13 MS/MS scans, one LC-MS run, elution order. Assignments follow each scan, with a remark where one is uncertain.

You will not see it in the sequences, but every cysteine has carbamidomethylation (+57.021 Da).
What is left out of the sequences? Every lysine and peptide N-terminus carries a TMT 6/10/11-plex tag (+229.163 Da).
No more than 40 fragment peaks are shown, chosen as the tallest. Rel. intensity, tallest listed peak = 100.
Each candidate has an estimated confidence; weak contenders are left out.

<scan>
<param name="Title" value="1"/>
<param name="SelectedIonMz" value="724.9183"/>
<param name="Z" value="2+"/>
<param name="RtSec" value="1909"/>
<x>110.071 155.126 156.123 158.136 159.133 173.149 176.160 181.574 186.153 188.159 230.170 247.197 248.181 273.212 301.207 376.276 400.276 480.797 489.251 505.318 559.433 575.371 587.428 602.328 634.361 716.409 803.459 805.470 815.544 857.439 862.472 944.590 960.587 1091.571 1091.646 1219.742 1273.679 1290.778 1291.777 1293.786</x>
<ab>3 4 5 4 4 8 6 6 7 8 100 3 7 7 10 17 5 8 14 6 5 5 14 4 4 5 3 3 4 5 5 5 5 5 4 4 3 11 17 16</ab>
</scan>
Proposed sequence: SGDLRDAQK picked at isotope +1
Assignment confidence: 0.60
Assigned peaks:
- cleaved tag, 230.170
- y1, 376.276
- b3, 489.251
- y3, 575.371
- b4, 602.328

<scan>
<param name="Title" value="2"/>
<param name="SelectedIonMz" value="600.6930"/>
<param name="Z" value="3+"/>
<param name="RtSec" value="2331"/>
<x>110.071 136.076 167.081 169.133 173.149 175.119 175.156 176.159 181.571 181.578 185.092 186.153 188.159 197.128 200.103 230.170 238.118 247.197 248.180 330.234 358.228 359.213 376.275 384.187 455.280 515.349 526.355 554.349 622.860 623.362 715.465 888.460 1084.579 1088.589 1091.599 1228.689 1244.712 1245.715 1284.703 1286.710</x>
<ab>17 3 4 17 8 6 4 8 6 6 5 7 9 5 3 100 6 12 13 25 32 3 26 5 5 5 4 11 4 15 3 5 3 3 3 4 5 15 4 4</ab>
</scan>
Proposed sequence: QPVPSAQETVRK picked at isotope +2
Assignment confidence: 0.65
Assigned peaks:
- cleaved tag, 230.170
- a1, 330.234
- b1, 358.228
- y1, 376.275
- internal PSAQ, 384.187
- b2, 455.280
- y2-NH3, 515.349
- a3, 526.355
- b3, 554.349
- y9++, 622.860
- y9++ isotope, 623.362
- y4-NH3, 715.465
- y9, 1244.712
- y9 isotope, 1245.715

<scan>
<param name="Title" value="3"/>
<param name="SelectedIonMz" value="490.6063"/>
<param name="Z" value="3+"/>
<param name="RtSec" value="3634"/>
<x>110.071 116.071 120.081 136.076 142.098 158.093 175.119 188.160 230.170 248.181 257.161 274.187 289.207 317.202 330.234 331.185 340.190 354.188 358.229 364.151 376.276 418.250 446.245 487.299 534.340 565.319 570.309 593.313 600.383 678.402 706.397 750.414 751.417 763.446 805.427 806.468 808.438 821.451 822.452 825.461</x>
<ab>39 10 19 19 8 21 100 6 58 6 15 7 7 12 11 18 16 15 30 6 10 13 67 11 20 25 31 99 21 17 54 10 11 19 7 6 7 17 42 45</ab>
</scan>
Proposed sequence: QPN[Deamidated]HYLQALR
Assignment confidence: 0.95
Monoisotopic mass: 1468.7990 Da
Precursor mass error: -1.3 ppm
Backbone bonds with an ion: 6 of 9
Protein: Copine-6 (Cpne6, Q9Z140)
Assigned peaks:
- Imm-H, 110.071
- Imm-Y, 136.076
- y1-NH3, 158.093
- y1, 175.119
- cleaved tag, 230.170
- a1, 330.234
- b4++, 354.188
- b1, 358.229
- y4, 487.299
- b3, 570.309
- y5, 600.383
- y6, 763.446

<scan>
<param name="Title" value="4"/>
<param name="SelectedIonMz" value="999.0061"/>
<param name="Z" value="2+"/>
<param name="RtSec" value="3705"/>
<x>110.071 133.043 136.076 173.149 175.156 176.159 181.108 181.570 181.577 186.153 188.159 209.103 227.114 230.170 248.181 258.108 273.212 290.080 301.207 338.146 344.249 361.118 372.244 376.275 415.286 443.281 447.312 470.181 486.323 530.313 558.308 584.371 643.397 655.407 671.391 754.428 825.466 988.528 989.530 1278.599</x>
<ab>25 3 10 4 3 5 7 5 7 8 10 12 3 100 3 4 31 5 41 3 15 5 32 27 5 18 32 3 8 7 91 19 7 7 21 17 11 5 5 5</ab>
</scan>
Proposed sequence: AAADLM[Oxidation]AYCEAHAK picked at isotope +1
Assignment confidence: 0.99
Monoisotopic mass: 1994.9960 Da
Backbone bonds with an ion: 9 of 13
Protein: Guanine nucleotide-binding protein G(I)/G(S)/G(O) subunit gamma-2 (Gng2, P63213)
Assigned peaks:
- Imm-H, 110.071
- Imm-C(cam), 133.043
- Imm-Y, 136.076
- internal AH-CO, 181.108
- internal AH, 209.103
- cleaved tag, 230.170
- internal AAD, 258.108
- a1, 273.212
- internal CE, 290.080
- b1, 301.207
- internal EAH, 338.146
- a2, 344.249
- internal CEA, 361.118
- b2, 372.244
- y1, 376.275
- a3, 415.286
- b3, 443.281
- y2, 447.312
- a4, 530.313
- b4, 558.308
- y3, 584.371
- a5, 643.397
- y4, 655.407
- b5, 671.391
- b6-CH4SO, 754.428
- b7-CH4SO, 825.466
- b8-CH4SO, 988.528
- b8-CH4SO isotope, 989.530

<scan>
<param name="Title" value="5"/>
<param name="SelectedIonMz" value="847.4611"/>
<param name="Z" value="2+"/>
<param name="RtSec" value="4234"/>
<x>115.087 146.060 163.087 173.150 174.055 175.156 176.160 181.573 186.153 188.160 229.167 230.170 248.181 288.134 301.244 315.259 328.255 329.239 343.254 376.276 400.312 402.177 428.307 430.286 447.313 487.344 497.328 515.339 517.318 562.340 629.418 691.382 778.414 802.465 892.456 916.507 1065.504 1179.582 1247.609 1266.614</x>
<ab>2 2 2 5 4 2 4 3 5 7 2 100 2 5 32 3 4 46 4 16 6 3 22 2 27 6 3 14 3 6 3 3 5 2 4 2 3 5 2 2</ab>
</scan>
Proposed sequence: VVSPW[Trp->Kynurenin]NSEDAK
Assignment confidence: 0.90
Monoisotopic mass: 1692.9088 Da
Precursor mass error: -0.7 ppm
Backbone bonds with an ion: 9 of 10
Protein: Pyruvate dehydrogenase E1 component subunit beta, mitochondrial (Pdhb, Q9D051)
Assigned peaks:
- cleaved tag, 230.170
- internal PW[Trp->Kynurenin], 288.134
- a1, 301.244
- b1, 329.239
- y1, 376.276
- a2, 400.312
- internal PW[Trp->Kynurenin]N, 402.177
- b2, 428.307
- y2-NH3, 430.286
- y2, 447.313
- a3, 487.344
- b3-H2O, 497.328
- b3, 515.339
- y3, 562.340
- y4, 691.382
- y5, 778.414
- b5, 802.465
- y6, 892.456
- b6, 916.507
- y7-NH3, 1065.504
- y8, 1179.582
- b9, 1247.609
- y9, 1266.614

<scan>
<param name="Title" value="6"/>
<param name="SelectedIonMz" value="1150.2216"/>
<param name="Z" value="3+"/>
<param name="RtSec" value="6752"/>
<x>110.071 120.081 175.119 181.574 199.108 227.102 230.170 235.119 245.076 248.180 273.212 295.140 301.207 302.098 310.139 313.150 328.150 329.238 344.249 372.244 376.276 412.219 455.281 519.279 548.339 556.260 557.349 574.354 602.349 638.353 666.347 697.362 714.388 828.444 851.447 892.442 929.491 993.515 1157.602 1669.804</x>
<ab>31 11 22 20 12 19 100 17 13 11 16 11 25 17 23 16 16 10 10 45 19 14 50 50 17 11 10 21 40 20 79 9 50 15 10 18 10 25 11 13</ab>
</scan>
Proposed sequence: AAM[Oxidation]FPETLDEGMQIPSTQFDAAHPTNVQR picked at isotope +1
Assignment confidence: 0.90
Monoisotopic mass: 3446.6438 Da
Backbone bonds with an ion: 9 of 28
Protein: Catenin beta-1 (Ctnnb1, Q02248)
Assigned peaks:
- Imm-H, 110.071
- Imm-F, 120.081
- y1, 175.119
- internal PT, 199.108
- internal PE, 227.102
- cleaved tag, 230.170
- internal HP, 235.119
- internal DE, 245.076
- a1, 273.212
- internal PTN-H2O, 295.140
- b1, 301.207
- internal DEG, 302.098
- internal PET-H2O, 310.139
- internal PTN, 313.150
- internal PET, 328.150
- a2, 344.249
- b2, 372.244
- internal PTNV, 412.219
- b3-CH4SO, 455.281
- b3, 519.279
- internal PETLD, 556.260
- b4-CH4SO, 602.349
- a4, 638.353
- b4, 666.347
- y6-NH3, 697.362
- y6, 714.388
- b6-CH4SO, 828.444
- y7, 851.447
- b6, 892.442
- b7-CH4SO, 929.491
- y9, 993.515
- b9-CH4SO, 1157.602

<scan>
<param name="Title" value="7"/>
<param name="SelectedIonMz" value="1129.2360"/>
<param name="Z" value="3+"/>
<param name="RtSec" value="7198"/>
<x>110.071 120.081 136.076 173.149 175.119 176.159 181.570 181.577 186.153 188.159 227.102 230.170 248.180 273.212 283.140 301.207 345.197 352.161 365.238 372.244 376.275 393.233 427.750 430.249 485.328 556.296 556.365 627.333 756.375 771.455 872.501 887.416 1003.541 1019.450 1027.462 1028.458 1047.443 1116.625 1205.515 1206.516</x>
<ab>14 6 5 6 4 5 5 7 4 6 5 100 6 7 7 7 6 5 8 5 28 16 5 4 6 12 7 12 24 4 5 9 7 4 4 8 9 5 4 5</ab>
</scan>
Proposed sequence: YYAEMCASPGQSDTTFLEEELKK picked at isotope +1
Assignment confidence: 0.90
Monoisotopic mass: 3383.6874 Da
Backbone bonds with an ion: 8 of 22
Protein: Glucose 1,6-bisphosphate synthase (Pgm2l1, Q8CAA7)
Assigned peaks:
- Imm-F, 120.081
- Imm-Y, 136.076
- cleaved tag, 230.170
- internal PGQ, 283.140
- a1, 365.238
- y1, 376.275
- b1, 393.233
- b2, 556.296
- b3, 627.333
- b4, 756.375
- b5, 887.416
- a6, 1019.450
- b6, 1047.443
- b8, 1205.515
- b8 isotope, 1206.516

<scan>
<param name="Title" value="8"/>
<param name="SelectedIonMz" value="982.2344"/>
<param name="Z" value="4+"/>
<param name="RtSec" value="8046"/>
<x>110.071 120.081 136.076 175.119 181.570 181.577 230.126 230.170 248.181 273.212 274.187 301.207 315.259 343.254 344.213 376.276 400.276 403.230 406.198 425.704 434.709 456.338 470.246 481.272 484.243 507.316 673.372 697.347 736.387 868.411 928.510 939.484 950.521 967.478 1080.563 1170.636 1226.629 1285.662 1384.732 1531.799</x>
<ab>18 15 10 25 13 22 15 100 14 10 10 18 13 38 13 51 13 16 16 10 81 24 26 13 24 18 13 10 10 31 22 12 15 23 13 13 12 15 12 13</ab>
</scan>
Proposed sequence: NHSEGGGVIVNNTESILM[Oxidation]SYDHVELTFNDMK picked at isotope +1
Assignment confidence: 0.85
Monoisotopic mass: 3923.9075 Da
Backbone bonds with an ion: 11 of 30
Protein: WW domain-binding protein 2 (Wbp2, P97765)
Assigned peaks:
- Imm-H, 110.071
- Imm-F, 120.081
- Imm-Y, 136.076
- cleaved tag, 230.170
- b1, 344.213
- y1, 376.276
- b6++, 406.198
- b7-H2O++, 425.704
- b7++, 434.709
- b2, 481.272
- b8++, 484.243
- y2, 507.316
- b4, 697.347
- y4, 736.387
- b7, 868.411
- a8, 939.484
- b8, 967.478
- b9, 1080.563
- y8, 1226.629

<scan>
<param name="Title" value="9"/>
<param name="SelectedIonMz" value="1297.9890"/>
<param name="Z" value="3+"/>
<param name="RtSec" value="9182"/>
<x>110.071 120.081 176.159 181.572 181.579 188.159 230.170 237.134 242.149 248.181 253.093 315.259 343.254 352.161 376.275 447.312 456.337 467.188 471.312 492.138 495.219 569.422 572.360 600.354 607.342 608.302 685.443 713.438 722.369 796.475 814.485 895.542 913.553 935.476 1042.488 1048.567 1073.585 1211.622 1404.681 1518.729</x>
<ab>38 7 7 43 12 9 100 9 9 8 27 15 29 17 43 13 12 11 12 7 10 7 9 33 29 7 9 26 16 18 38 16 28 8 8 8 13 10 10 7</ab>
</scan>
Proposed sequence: LQELTVCSEDNVDVHDIELLQYINVDCAK picked at isotope +1
Assignment confidence: 0.99
Monoisotopic mass: 3889.9484 Da
Backbone bonds with an ion: 17 of 28
Protein: Neurofibromin (Nf1, Q04690)
Assigned peaks:
- Imm-H, 110.071
- cleaved tag, 230.170
- internal VH, 237.134
- internal LQ, 242.149
- internal HD, 253.093
- a1, 315.259
- b1, 343.254
- internal DVH, 352.161
- y1, 376.275
- y2, 447.312
- internal DVHD, 467.188
- b2, 471.312
- internal CSED, 492.138
- internal HDIE, 495.219
- a3, 572.360
- b3, 600.354
- y3, 607.342
- a4, 685.443
- b4, 713.438
- y4, 722.369
- b5-H2O, 796.475
- b5, 814.485
- b6-H2O, 895.542
- b6, 913.553
- y6, 935.476
- b16++, 1042.488
- y7, 1048.567
- b7, 1073.585
- y8, 1211.622
- b10, 1404.681
- b11, 1518.729

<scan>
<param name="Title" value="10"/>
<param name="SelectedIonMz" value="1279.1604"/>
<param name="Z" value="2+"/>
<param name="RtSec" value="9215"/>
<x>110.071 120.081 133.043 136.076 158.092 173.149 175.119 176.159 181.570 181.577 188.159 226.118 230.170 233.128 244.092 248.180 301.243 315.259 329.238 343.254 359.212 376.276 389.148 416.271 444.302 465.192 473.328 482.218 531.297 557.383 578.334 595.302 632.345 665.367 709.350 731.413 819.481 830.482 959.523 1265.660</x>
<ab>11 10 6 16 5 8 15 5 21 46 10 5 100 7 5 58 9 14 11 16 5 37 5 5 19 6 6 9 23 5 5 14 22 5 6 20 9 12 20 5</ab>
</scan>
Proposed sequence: LTIFDEEVDPDAGLFSSDK picked at isotope +1
Assignment confidence: 0.90
Monoisotopic mass: 2555.3049 Da
Backbone bonds with an ion: 8 of 18
Protein: HCLS1-binding protein 3 (Hs1bp3, Q3TC93)
Assigned peaks:
- Imm-F, 120.081
- cleaved tag, 230.170
- internal DAG, 244.092
- a1, 315.259
- b1, 343.254
- y1, 376.276
- b2, 444.302
- b3, 557.383
- y3, 578.334
- y4, 665.367
- b5, 819.481
- y10, 1265.660

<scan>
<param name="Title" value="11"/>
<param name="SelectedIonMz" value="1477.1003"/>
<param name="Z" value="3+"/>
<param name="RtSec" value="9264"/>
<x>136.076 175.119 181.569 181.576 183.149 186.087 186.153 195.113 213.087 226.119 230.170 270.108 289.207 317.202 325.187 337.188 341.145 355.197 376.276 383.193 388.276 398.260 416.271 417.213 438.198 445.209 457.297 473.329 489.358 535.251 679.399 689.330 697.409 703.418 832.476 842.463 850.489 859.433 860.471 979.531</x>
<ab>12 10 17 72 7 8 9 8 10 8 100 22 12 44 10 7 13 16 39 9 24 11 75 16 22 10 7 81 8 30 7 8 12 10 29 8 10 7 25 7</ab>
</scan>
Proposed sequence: SVPPSYPPPQDPLNQGQYLVPDGIAQSQVFEFTEPK picked at isotope +1
Assignment confidence: 0.85
Monoisotopic mass: 4427.2731 Da
Backbone bonds with an ion: 9 of 35
Protein: Rho guanine nucleotide exchange factor 9 (Arhgef9, Q3UTH8)
Assigned peaks:
- Imm-Y, 136.076
- internal QG, 186.087
- internal PP, 195.113
- internal DP, 213.087
- internal PQ, 226.119
- cleaved tag, 230.170
- internal PDG, 270.108
- a1, 289.207
- b1, 317.202
- internal PLN, 325.187
- internal PQD, 341.145
- y1, 376.276
- internal PDGI, 383.193
- a2, 388.276
- b2-H2O, 398.260
- b2, 416.271
- internal PPQD, 438.198
- internal PPSY, 445.209
- y2, 473.329
- internal PPPQD, 535.251
- b5-H2O, 679.399
- b5, 697.409
- y4, 703.418
- y5-H2O, 832.476
- b6-H2O, 842.463
- y5, 850.489
- b6, 860.471
- y6, 979.531

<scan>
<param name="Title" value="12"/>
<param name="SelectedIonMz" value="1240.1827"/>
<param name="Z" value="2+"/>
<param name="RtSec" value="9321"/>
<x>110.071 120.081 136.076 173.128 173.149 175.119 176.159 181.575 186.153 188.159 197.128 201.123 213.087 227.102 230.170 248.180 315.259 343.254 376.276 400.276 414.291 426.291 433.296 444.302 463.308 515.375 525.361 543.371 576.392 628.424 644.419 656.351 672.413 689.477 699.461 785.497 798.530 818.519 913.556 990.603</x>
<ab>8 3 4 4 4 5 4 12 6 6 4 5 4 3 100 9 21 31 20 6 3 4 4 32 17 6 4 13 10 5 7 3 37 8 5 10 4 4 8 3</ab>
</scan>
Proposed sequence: ITVELQSTEEETAELLSK picked at isotope +1
Assignment confidence: 0.99
Monoisotopic mass: 2477.3518 Da
Backbone bonds with an ion: 12 of 17
Protein: Inositol polyphosphate 1-phosphatase (Inpp1, P49442)
Assigned peaks:
- internal TV-CO, 173.128
- internal TV, 201.123
- cleaved tag, 230.170
- a1, 315.259
- b1, 343.254
- y1, 376.276
- b2-H2O, 426.291
- b2, 444.302
- y2, 463.308
- a3, 515.375
- b3-H2O, 525.361
- b3, 543.371
- y3, 576.392
- a4, 644.419
- b4, 672.413
- y4, 689.477
- b5, 785.497
- y5, 818.519
- b6, 913.556
- y7, 990.603

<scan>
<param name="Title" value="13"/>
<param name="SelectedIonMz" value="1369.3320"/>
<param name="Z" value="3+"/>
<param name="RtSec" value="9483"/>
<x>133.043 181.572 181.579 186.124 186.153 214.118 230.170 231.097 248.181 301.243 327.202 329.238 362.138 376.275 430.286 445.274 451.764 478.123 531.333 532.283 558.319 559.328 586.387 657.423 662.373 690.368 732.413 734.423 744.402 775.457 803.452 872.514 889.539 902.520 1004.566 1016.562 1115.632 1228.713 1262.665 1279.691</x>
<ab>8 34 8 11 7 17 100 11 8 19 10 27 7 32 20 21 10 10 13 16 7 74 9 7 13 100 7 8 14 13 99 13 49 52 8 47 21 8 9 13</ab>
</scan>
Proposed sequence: VTEMLVNVLSICSDDELM[Oxidation]TEGEDQFDGSAAARK picked at isotope +1
Assignment confidence: 0.90
Monoisotopic mass: 4103.9743 Da
Backbone bonds with an ion: 13 of 32
Protein: Serine/threonine-protein phosphatase (Ppp3cb, E0CZ78)
Assigned peaks:
- Imm-C(cam), 133.043
- internal VN-CO, 186.124
- internal VN, 214.118
- cleaved tag, 230.170
- internal TE, 231.097
- a1, 301.243
- internal LVN, 327.202
- b1, 329.238
- internal TEM, 362.138
- y1, 376.275
- b2, 430.286
- y7++, 445.274
- internal CSDD, 478.123
- a3, 531.333
- b3, 559.328
- y3-NH3, 586.387
- y4-NH3, 657.423
- a4, 662.373
- b4, 690.368
- a5, 775.457
- b5, 803.452
- y7-NH3, 872.514
- y7, 889.539
- b6, 902.520
- y8, 1004.566
- b7, 1016.562
- b8, 1115.632
- b9, 1228.713
- y10-NH3, 1262.665
- y10, 1279.691

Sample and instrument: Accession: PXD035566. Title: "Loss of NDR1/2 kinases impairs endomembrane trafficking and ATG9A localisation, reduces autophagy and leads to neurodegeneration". Taxonomy: Mus musculus. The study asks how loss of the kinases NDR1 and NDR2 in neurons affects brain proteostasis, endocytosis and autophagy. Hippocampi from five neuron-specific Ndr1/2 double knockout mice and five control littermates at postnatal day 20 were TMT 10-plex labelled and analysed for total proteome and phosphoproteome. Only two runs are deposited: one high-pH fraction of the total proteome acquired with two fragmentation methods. Sample details: strain: C57BL/6J background; material: hippocampus; time: postnatal day 20; extract: total proteome (phospho-enrichment flow-through), high-pH reversed-phase fraction; tmt mix: 5 control and 5 Ndr1/2 double knockout hippocampi; fraction: high-pH fraction 4. Proteins were proteolysed with trypsin. Fragmentation: HCD; instrument: Orbitrap Eclipse.